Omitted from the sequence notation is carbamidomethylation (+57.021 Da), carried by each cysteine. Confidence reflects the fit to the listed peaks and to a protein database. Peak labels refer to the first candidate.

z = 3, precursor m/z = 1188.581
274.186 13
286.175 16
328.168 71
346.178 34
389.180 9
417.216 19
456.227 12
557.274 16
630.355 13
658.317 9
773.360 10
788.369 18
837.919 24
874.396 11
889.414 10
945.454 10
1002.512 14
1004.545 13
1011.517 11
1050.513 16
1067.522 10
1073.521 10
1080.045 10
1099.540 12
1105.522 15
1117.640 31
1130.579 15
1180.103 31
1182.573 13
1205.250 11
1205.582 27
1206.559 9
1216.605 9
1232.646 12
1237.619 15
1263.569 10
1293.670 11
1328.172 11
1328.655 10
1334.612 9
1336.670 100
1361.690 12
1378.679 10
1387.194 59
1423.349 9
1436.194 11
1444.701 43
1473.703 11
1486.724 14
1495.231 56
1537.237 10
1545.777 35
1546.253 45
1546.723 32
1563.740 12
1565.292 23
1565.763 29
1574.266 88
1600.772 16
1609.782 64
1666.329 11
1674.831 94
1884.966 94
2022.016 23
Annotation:
- y2, 274.186
- y5, 630.355
- y8, 1004.545
- y9, 1117.640
- y10, 1232.646
- y11, 1361.690
- y14, 1674.831
- y14^2+, 837.919
- y16, 1884.966
- y17, 2022.016
- y17^2+, 1011.517
- y18^2+, 1080.045
- y19^2+, 1130.579
- y20^2+, 1180.103
- y21^2+, 1237.619
- y23^2+, 1336.670
- y24^2+, 1387.194
- y25^2+, 1444.701
- y26^2+, 1495.231
- y28^2+, 1574.266
- y29^2+, 1609.782
- y29^3+, 1073.521
- y30^2+, 1666.329
- b3, 346.178
- b4, 417.216
- b18^2+, 945.454
- y12-NH3, 1473.703
- y17-H2O^2+, 1002.512
- y23-NH3^2+, 1328.172
- y24-NH3^2+, 1378.679
- y25-NH3^2+, 1436.194
- y26-NH3^2+, 1486.724
- y27-NH3^2+, 1537.237
- y28-NH3^2+, 1565.763
- y29-H2O^2+, 1600.772
- b3-H2O, 328.168
- b5-H2O, 456.227
- b6-H2O, 557.274
- b7-H2O, 658.317
- b9-H2O, 874.396
- prec-H2O^3+, 1182.573
- TIA internal, 286.175
Matches:
1. MTIAGTTDTPTDVTHHPIPSEEDINFILNEVR | 0.99
Mods: none; Explained intensity: 77%; Bonds covered: 20 of 31; Precursor neutral mass: 3562.721 Da

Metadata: The study covers Homo sapiens and Mus musculus. Digestion: trypsin. These spectra were measured on Q Exactive.